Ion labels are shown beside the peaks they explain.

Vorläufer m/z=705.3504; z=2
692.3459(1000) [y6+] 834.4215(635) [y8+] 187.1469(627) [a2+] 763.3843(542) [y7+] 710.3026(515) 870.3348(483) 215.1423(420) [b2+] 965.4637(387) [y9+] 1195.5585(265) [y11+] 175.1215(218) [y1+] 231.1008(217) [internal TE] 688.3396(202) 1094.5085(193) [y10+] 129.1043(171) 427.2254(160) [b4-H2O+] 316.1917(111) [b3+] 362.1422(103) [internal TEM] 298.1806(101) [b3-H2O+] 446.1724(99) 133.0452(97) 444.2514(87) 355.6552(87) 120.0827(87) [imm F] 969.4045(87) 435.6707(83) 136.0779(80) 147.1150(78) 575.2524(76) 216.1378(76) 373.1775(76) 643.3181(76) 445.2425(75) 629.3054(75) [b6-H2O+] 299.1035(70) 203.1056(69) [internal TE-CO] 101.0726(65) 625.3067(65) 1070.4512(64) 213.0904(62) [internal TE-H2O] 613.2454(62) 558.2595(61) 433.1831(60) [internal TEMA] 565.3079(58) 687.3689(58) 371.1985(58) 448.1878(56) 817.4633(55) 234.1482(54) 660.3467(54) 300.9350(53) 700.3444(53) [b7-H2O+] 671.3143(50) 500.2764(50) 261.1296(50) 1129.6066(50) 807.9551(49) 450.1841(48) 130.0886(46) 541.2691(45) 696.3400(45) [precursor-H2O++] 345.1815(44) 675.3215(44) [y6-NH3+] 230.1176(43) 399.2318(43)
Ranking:
#1 TLTEMAAPSGFER 99%
Mods: none | Molecular formula: C60H96N16O21S | Monoisotopic mass: 1408.6657 Da | Precursor mass error: +14.6 ppm | Share of listed intensity explained: 59% | Bond coverage: 7 of 12

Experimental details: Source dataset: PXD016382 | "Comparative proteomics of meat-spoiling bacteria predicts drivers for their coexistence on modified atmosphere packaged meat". Experimental condition: material: bacterial cells; medium: meat simulation medium; time: exponential growth phase. Protease used: trypsin. For these measurements the instrument was Q Exactive HF-X and fragmentation was done by HCD.